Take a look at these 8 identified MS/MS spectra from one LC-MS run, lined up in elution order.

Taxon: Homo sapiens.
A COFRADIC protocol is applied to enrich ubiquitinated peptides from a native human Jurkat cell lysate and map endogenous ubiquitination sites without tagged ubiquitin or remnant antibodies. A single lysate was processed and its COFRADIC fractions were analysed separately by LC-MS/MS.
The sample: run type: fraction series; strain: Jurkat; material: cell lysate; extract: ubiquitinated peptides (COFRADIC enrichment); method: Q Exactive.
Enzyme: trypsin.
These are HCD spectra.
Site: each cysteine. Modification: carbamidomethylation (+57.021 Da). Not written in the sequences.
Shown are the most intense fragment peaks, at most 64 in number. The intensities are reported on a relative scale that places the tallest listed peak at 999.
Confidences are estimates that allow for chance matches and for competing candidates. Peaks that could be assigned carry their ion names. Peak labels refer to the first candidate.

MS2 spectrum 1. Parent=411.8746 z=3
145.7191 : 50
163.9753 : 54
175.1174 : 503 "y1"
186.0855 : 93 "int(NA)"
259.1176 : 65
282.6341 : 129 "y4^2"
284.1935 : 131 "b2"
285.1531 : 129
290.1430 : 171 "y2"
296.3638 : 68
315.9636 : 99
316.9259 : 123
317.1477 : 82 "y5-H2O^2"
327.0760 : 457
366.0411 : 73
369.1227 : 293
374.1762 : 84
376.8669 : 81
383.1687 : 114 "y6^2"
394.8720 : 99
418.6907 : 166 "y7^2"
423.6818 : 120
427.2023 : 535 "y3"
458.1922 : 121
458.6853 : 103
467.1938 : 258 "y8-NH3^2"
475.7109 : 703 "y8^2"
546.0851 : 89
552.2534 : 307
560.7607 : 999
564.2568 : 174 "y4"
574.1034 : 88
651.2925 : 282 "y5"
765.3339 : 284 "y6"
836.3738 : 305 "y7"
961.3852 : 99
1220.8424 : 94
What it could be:
1) [+42.0106]-IKNANSHHDR, 90%
2) IK[+42.0106]NANSHHDR, 5%
Same sequence; the site is what is uncertain.
Modifications: acetylation on the N-terminus | Formula: C50H80N20O17 | Calculated mass: 1232.6010 Da | Matched intensity: 52% | Cleavages seen: 8 of 9 | Stretches of unproven order: I1-K2

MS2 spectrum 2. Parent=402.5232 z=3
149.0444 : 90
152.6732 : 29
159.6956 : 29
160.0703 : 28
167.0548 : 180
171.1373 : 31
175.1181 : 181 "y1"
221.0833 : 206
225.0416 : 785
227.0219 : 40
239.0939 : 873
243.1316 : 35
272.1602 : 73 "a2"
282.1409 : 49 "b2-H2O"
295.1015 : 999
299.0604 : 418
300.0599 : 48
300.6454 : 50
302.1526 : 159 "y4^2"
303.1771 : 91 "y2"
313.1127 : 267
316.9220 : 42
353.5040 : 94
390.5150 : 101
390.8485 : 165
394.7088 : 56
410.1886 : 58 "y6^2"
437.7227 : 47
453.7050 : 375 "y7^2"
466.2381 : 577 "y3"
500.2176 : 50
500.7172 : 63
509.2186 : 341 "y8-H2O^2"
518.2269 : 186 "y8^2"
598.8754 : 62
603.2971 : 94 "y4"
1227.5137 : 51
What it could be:
1) [+42.0106]-KESSEHYQR, 98%
Modifications: acetylation on the N-terminus | Formula: C50H76N16O19 | Calculated mass: 1204.5473 Da | Matched intensity: 31% | Cleavages seen: 7 of 8 | Stretches of unproven order: S4-E5

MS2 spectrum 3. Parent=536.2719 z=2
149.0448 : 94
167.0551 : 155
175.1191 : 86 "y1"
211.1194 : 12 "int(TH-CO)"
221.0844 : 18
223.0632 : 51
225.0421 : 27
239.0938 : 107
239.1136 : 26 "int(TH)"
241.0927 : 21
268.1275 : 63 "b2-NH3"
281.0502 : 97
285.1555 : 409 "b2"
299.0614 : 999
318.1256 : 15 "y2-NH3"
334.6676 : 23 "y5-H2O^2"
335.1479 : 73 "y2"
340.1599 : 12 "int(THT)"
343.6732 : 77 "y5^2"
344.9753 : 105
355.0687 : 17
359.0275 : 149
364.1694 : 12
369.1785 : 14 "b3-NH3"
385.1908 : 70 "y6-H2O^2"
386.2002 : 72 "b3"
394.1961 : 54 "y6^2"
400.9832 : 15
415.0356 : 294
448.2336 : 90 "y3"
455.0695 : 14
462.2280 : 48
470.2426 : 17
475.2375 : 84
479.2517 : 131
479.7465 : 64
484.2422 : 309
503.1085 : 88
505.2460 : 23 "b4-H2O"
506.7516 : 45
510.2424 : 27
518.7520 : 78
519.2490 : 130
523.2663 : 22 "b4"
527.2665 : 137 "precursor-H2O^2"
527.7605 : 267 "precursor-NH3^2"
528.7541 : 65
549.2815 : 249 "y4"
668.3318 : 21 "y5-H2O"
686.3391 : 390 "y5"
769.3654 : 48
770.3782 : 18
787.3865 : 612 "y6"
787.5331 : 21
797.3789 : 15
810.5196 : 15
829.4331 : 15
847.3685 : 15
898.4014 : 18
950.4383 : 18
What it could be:
1) [+42.0106]-NKTHTLCR, 95%
Modifications: acetylation on the N-terminus | Formula: C43H74N16O14S | Calculated mass: 1070.5291 Da | Matched intensity: 45% | Cleavages seen: 6 of 7 | Stretches of unproven order: N1-K2

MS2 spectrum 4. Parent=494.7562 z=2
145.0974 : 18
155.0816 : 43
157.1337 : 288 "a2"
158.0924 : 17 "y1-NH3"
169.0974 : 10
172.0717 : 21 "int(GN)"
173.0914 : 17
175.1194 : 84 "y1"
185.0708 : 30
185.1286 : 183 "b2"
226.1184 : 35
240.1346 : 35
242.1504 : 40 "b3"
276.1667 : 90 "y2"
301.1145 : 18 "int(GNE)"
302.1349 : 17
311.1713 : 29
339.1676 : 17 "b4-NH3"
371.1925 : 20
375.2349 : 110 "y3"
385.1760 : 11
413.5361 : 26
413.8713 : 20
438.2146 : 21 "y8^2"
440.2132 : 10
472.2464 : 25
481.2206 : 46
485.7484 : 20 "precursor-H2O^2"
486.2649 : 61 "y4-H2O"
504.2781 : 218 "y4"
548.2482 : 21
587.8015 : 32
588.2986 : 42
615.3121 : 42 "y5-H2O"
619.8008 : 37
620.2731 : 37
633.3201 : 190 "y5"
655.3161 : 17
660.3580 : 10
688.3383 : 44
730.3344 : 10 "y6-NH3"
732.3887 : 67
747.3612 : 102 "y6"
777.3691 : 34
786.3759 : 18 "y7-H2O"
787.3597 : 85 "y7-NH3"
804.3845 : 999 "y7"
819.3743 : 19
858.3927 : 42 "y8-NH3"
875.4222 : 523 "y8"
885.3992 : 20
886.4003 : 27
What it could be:
1) LAGNEQ[+0.9840]VTR, 99%
Modifications: deamidation on Q6 | Formula: C40H69N13O16 | Calculated mass: 987.4985 Da | Matched intensity: 80% | Cleavages seen: 8 of 8 | Stretches of unproven order: none

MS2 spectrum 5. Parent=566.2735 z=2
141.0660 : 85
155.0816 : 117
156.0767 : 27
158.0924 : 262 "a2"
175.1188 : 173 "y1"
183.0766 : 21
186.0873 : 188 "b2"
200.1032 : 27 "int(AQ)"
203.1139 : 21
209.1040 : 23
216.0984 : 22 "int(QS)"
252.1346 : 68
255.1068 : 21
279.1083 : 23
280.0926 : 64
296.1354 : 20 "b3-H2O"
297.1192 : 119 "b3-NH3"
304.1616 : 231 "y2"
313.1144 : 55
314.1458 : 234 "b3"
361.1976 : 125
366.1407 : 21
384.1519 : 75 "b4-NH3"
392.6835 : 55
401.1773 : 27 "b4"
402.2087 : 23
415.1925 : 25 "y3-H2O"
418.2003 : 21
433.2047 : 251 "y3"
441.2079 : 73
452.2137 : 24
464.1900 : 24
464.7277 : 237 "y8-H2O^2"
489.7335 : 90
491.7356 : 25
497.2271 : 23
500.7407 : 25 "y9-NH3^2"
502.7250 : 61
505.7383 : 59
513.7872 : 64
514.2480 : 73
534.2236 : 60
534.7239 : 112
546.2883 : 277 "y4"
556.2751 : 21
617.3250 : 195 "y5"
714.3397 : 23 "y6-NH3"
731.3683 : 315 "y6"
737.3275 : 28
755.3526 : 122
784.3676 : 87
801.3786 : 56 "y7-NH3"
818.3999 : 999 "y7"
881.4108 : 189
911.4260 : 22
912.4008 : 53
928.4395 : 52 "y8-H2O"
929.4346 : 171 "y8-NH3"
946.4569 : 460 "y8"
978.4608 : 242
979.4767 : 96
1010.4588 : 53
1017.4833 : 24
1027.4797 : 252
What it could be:
1) NAQSNALQ[+0.9840]ER, 99%
Modifications: deamidation on Q8 | Formula: C44H74N16O19 | Calculated mass: 1130.5316 Da | Matched intensity: 63% | Cleavages seen: 8 of 9 | Stretches of unproven order: N1-A2

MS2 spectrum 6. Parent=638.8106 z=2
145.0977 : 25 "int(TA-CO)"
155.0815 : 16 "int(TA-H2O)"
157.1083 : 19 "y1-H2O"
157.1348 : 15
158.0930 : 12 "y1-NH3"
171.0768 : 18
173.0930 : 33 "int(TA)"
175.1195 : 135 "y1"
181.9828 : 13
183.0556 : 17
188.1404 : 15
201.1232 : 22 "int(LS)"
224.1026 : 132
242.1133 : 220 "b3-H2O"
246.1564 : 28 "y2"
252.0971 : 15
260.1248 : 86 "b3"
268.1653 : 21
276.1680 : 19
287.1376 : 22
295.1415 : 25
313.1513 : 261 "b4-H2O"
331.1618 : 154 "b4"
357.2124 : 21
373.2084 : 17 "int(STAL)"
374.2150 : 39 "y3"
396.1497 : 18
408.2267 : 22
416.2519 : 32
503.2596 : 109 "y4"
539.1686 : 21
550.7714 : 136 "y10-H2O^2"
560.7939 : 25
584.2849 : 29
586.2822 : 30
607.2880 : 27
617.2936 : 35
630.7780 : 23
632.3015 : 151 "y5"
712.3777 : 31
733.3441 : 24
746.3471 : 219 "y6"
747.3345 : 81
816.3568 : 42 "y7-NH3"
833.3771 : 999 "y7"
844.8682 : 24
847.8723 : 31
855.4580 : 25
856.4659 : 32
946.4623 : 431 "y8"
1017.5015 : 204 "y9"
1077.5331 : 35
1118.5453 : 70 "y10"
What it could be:
1) ASTALSNEQ[+0.9840]QAR, 90%
2) ASTALSNEQQ[+0.9840]AR, 5%
Same sequence; the site is what is uncertain.
Modifications: deamidation on Q9 | Formula: C50H85N17O22 | Calculated mass: 1275.6055 Da | Matched intensity: 80% | Cleavages seen: 10 of 11 | Stretches of unproven order: A1-S2

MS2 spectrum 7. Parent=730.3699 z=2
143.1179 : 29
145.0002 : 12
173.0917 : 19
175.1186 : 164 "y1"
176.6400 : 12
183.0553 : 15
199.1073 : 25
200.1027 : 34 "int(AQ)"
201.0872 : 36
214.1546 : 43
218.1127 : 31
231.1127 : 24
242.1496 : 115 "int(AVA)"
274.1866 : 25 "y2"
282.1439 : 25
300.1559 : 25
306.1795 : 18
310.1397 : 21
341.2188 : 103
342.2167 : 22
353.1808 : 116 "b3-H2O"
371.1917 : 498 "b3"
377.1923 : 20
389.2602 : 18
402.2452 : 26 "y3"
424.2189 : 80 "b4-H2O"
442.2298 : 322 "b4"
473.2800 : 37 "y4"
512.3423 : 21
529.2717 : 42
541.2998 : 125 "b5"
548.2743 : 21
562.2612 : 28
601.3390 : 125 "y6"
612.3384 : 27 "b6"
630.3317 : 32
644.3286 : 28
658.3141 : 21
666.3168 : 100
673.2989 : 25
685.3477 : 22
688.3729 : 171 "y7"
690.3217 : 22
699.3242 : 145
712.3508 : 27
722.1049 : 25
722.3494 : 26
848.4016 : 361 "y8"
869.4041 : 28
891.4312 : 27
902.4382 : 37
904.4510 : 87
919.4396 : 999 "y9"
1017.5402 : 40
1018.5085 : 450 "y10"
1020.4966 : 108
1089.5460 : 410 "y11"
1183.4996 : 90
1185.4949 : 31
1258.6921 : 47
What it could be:
1) [+42.0106]-AEKAVACSGAAQVR, 85%
2) AEK[+42.0106]AVACSGAAQVR, 15%
Same sequence; the site is what is uncertain.
Modifications: acetylation on the N-terminus | Formula: C59H102N20O21S | Calculated mass: 1458.7249 Da | Matched intensity: 72% | Cleavages seen: 10 of 13 | Stretches of unproven order: A1-K3, G9-A10

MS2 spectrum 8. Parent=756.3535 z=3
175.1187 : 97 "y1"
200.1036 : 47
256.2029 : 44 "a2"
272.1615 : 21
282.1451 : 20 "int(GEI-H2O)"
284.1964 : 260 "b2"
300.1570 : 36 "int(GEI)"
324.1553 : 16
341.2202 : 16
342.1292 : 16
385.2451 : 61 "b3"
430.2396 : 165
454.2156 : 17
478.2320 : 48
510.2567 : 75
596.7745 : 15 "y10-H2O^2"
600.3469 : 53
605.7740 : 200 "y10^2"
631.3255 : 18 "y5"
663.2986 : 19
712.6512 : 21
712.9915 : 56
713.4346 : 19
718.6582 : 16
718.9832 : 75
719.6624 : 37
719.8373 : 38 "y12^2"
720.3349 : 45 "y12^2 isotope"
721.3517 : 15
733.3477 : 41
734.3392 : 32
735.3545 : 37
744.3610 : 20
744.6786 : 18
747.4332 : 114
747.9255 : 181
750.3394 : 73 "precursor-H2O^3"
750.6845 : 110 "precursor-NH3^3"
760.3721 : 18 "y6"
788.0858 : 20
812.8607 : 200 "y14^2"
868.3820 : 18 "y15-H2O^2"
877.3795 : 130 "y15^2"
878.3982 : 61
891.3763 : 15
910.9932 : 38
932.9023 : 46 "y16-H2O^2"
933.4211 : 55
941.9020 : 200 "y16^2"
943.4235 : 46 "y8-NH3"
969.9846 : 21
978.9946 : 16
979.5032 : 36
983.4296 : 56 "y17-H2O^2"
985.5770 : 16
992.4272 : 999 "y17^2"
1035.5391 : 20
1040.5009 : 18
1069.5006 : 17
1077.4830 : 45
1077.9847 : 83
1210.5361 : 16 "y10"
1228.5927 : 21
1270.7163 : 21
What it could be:
1) [+42.0106]-LKTEEGEIDYSAEEGENRR, 95%
Modifications: acetylation on the N-terminus | Formula: C93H147N27O39 | Calculated mass: 2266.0349 Da | Matched intensity: 62% | Cleavages seen: 9 of 18 | Stretches of unproven order: L1-K2, G6-E7, I8-D9, Y10-E13, G15-R18